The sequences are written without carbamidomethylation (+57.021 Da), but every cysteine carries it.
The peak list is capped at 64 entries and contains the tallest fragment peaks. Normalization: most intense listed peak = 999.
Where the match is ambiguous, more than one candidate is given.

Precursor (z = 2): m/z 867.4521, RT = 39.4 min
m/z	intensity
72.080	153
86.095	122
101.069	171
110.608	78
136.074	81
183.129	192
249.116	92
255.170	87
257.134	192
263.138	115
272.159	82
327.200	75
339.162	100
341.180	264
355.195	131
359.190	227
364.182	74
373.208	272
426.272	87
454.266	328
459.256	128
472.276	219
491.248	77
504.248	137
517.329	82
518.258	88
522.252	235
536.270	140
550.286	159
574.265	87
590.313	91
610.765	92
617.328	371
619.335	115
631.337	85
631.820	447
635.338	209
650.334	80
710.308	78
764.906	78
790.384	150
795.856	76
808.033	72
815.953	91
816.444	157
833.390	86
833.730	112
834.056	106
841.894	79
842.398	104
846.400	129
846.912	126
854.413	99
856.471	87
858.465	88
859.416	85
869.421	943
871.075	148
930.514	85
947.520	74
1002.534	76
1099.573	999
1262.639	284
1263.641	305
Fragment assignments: y(5) (631.337); y(11) (1099.573); y(11)++ (550.286); y(12) +Y (1262.639); y(12)++ (631.820); b(3) +ISA (272.159); b(4) +T (373.208); b(5) +V (472.276); b(6) +Y (635.338); b(4)-H2O (355.195); b(5)-H2O (454.266); b(6)-H2O (617.328); int SATV (359.190); immonium V (72.080); immonium L/I (86.095); immonium Y (136.074); y(12) M+1 (1263.641)
Proposed peptide: ISATVYPGGSGIVDIER
Match probability: 90%
Formula: C76H124N20O26; Calculated monoisotopic mass: 1732.8996 Da; Error: -5.7 ppm; Measured neutral mass: 1732.890 Da; Order not shown by the fragments: I1-A3, P7-I12, V13-R17

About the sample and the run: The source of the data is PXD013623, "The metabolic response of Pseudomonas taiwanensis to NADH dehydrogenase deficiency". Sample source (organism): Pseudomonas taiwanensis. Cells sampled at OD600 0.5, 2.5 and after glucose depletion; proteins extracted from biomass and prepared for shotgun proteomics by a published protocol; LC-MS on an Agilent 6550 iFunnel Q-TOF. Conditions of this sample: strain: VLB120; material: cells. The peptides come from proteins digested with trypsin. Instrument: 6550 iFunnel Q-TOF LC/MS.